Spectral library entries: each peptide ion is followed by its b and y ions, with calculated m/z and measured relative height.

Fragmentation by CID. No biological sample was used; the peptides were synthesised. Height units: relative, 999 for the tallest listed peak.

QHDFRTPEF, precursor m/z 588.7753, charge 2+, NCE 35
392.182 999 y3
506.236 999 b8(2+)
796.399 500 y6
911.426 999 y7

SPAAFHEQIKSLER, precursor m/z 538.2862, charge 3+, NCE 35
175.119 31 y1
185.092 125 b2
256.129 167 b3
304.162 10 y2
316.690 42 y5(2+)
327.166 125 b4
417.246 31 y3
434.701 31 b8(2+)
437.261 52 y7(2+)
474.235 42 b5
491.243 21 b9(2+)
501.783 177 y8(2+)
504.278 250 y4
555.291 10 b10(2+)
570.312 447 y9(2+)
598.807 21 b11(2+)
611.294 42 b6
632.373 114 y5
643.846 770 y10(2+)
655.349 21 b12(2+)
679.365 999 y11(2+)
714.883 916 y12(2+)
719.870 83 b13(2+)
740.336 42 b7
745.457 21 y6
763.410 62 y13(2+)
868.395 21 b8
873.515 31 y7
981.479 62 b9
1002.558 21 y8

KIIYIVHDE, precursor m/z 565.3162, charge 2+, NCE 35
242.186 100 b2
263.087 100 y2
355.270 130 b3
400.146 370 y3
434.276 180 b7(2+)
444.727 10 y7(2+)
491.790 390 b8(2+)
499.215 370 y4
501.269 180 y8(2+)
518.334 90 b4
612.299 210 y5
631.418 240 b5
730.486 280 b6
775.362 569 y6
867.545 200 b7
888.446 999 y7
1001.530 639 y8

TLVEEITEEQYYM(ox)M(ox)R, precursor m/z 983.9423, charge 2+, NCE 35
314.207 20 b3
322.154 80 y2
443.250 50 b4
469.190 519 y3
526.712 50 y7(2+)
572.293 150 b5
632.253 899 y4
641.758 20 y9(2+)
685.377 260 b6
762.821 20 y11(2+)
786.424 170 b7
795.316 939 y5
827.342 100 y12(2+)
876.876 150 y13(2+)
915.467 240 b8
923.375 699 y6
933.418 20 y14(2+)
1044.510 300 b9
1052.418 969 y7
1172.568 360 b10
1181.460 569 y8
1282.508 999 y9
1335.631 569 b11
1395.592 230 y10
1498.695 310 b12
1524.635 100 y11
1645.730 90 b13
1653.677 50 y12
1752.745 10 y13
1792.766 50 b14

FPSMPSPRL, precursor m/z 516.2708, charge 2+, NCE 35
245.128 90 b2
285.174 130 y5(2+)
288.203 10 y2
332.160 70 b3
350.694 20 y6(2+)
385.256 170 y3
442.737 430 y8(2+)
450.723 50 b8(2+)
463.201 160 b4
472.288 50 y4
569.341 999 y5
700.381 100 y6
787.413 310 y7
884.466 20 y8
900.440 20 b8